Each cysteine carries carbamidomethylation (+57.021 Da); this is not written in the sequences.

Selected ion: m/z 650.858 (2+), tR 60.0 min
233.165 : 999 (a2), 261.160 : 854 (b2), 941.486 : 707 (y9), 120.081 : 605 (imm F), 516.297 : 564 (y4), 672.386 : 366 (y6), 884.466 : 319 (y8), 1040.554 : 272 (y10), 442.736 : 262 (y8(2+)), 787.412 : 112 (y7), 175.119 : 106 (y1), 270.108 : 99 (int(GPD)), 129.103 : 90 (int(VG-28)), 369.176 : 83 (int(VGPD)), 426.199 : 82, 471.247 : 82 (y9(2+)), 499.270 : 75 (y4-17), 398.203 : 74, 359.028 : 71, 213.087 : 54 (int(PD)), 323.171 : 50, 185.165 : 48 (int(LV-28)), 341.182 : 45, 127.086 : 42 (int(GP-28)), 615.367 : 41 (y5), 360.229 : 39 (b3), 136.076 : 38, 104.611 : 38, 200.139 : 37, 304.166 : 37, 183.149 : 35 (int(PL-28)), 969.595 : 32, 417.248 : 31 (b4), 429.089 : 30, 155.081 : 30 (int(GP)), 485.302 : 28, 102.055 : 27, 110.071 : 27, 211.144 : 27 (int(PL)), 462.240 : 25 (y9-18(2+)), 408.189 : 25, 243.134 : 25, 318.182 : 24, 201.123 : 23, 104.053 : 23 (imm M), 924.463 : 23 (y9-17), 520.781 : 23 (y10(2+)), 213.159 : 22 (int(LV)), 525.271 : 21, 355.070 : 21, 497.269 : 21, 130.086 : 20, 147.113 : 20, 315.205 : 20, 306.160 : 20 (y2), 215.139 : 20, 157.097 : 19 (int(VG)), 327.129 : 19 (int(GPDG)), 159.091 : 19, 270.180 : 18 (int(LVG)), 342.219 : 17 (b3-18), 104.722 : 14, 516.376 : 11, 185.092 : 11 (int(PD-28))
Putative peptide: FLVGPDGVPLMR
ID confidence: firm
Mods: none | Theoretical neutral mass: 1299.7009 Da | Explained intensity: 87% | Source protein: Glutathione peroxidase (GPX3, A0ABI7YDU6) | Protein positions: 185-196

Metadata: Species of origin: Felis catus. Sample conditions: strain: domestic short hair; material: kidney; health: AA amyloidosis with renal failure; setting: animal shelter. The digestion used trypsin. Acquired on Q Exactive with HCD.